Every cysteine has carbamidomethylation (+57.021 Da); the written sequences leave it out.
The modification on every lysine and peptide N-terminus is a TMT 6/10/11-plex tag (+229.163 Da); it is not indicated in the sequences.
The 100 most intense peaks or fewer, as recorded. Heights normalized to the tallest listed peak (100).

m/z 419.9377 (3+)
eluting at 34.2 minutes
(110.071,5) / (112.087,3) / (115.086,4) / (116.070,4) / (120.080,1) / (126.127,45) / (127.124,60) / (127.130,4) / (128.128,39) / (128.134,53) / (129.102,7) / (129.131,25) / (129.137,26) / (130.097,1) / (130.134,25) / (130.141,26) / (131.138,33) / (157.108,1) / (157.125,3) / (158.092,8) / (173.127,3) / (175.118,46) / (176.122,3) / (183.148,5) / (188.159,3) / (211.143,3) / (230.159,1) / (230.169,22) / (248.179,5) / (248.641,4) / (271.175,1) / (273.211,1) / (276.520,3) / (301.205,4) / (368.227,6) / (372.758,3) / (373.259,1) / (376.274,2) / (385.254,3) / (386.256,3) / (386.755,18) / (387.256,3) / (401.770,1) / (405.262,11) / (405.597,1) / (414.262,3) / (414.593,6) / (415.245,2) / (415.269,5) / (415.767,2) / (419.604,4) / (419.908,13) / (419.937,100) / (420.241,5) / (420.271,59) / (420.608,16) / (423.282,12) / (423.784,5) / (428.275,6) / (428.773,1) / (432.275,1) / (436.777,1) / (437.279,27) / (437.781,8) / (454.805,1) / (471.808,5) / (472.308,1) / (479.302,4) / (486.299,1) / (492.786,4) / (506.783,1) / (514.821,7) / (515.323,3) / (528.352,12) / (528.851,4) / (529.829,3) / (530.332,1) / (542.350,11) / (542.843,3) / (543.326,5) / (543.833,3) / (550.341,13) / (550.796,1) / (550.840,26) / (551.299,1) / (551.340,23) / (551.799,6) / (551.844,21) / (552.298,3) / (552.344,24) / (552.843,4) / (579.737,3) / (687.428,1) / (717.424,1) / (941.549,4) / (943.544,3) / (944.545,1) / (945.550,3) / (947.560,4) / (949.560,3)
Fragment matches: 112.087 is immonium R-NH3, 126.127 is reporter ion, 127.124 is reporter ion, 127.130 is reporter ion, 128.128 is reporter ion, 128.134 is reporter ion, 129.131 is reporter ion, 129.137 is reporter ion, 130.134 is reporter ion, 130.141 is reporter ion, 131.138 is reporter ion, 157.108 is y1-H2O, 158.092 is y1-NH3, 175.118 is y1, 176.122 is y1 isotope, 230.169 is whole tag, 271.175 is y2-NH3, 273.211 is a1, 301.205 is b1, 368.227 is y3-NH3, 385.254 is y3, 386.755 is b3^2+, 387.256 is b3^2+ isotope, 414.262 is prec-NH3^3+, 415.245 is b2, 419.937 is prec^3+, 420.271 is prec^3+ isotope, 420.608 is prec^3+ 2nd isotope, 428.275 is b4-H2O^2+, 428.773 is b4-H2O^2+ isotope, 437.279 is b4^2+, 437.781 is b4^2+ isotope, 479.302 is y6^2+, 486.299 is y4, 542.350 is b6^2+
Best hit: ANKTPLR 0.75; ANKTPIR 0.10
Precursor neutral mass: 1256.791 Da

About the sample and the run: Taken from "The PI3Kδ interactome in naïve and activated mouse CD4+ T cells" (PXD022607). This sample is of Mus musculus origin. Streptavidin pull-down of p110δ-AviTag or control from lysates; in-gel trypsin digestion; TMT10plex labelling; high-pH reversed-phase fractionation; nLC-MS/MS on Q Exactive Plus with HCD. The sample: material: CD4+ T cell blasts; extract: streptavidin affinity purification; mixed: p110δ-AviTag vs control pull-down, unstimulated vs TCR-stimulated. Cleavage enzyme: trypsin. Spectra were acquired by HCD fragmentation; the instrument was Q Exactive Plus.